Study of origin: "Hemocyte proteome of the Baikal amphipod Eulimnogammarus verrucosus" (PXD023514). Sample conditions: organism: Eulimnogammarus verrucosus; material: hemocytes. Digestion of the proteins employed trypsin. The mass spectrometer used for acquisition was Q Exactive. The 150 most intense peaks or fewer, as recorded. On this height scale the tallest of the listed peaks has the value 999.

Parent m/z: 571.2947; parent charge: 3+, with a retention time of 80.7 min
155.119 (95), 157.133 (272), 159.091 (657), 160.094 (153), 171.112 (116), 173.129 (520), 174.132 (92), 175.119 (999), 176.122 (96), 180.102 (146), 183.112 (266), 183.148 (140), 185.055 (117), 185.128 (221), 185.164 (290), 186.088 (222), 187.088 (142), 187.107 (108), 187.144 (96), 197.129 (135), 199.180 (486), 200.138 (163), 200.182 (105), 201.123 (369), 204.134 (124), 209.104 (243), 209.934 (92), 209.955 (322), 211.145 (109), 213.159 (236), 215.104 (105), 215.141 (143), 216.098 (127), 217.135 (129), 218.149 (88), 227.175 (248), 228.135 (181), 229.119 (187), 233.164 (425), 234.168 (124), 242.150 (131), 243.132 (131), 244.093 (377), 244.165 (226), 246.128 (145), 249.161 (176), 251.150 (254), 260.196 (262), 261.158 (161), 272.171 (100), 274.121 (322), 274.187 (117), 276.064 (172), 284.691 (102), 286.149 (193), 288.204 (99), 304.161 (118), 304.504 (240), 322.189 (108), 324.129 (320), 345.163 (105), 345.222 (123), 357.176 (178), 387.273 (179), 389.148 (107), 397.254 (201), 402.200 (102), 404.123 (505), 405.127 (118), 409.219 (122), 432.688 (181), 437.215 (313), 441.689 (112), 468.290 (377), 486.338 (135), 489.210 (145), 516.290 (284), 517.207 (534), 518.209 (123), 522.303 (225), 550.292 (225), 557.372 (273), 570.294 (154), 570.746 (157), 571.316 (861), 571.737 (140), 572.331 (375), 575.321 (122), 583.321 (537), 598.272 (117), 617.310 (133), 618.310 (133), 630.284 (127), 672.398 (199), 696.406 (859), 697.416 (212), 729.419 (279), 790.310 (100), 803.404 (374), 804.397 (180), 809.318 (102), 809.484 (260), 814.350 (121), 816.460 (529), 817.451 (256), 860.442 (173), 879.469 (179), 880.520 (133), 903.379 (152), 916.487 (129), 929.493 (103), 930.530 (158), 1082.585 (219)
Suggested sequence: IC[Carbamidomethyl]DQISDAILDAHLK, probability 99%
Formula: C73H122N20O25S
Precursor mass error: +0.7 ppm
Bond coverage: 11 of 14
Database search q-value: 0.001
Measured neutral mass: 1710.862 Da
Order not shown by the fragments: I1-C2, S6-D7, L14-K15
Assigned peaks:
a2 246.13
y2 260.20
b2 274.12
b3 389.15
y3 397.25
y4 468.29
a4 489.21
b4 517.21
b4 isotope 518.21
y5 583.32
b5 630.28
y6 696.41
y7 809.48
b7-H2O 814.35
y8 880.52
b8 903.38
y10 1082.59